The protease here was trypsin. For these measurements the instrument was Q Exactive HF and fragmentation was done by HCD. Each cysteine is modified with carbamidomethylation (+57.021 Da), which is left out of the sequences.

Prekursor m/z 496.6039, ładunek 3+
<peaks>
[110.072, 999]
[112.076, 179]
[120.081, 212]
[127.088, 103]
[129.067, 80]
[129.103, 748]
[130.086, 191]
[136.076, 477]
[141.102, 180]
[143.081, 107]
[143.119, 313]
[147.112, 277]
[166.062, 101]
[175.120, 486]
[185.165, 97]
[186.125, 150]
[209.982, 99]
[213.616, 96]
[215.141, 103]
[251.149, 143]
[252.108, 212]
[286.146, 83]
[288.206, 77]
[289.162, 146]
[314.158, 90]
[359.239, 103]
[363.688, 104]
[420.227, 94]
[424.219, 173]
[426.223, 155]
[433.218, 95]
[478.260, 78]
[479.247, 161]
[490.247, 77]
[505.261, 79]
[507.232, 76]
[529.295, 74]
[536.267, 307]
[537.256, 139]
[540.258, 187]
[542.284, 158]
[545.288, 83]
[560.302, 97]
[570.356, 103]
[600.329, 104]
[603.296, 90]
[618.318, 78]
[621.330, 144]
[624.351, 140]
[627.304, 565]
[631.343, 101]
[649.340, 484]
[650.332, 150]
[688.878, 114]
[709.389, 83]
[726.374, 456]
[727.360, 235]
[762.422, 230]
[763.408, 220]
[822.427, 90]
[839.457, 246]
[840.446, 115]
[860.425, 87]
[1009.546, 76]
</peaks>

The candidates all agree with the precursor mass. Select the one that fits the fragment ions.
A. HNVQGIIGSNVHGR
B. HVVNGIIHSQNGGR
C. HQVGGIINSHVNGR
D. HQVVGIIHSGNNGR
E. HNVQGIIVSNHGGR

Option: E; peptide: HNVQGIIVSNHGGR. b and y ions matched to peaks: 11 for A, 3 for B, 2 for C, 1 for D and 16 for E.

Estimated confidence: 99%
Peaks accounted for: 110.072 = imm(H) | 175.120 = y1 | 213.616 = y4^2 | 252.108 = b2 | 289.162 = y3 | 363.688 = y7^2 | 420.227 = y8^2 | 426.223 = y4 | 536.267 = b5 | 540.258 = y5 | 560.302 = y11-18^2 | 600.329 = b11^2 | 627.304 = y6 | 631.343 = b6-18 | 649.340 = b6 | 726.374 = y7 | 762.422 = b7 | 822.427 = y8-17 | 839.457 = y8 | 1009.546 = y10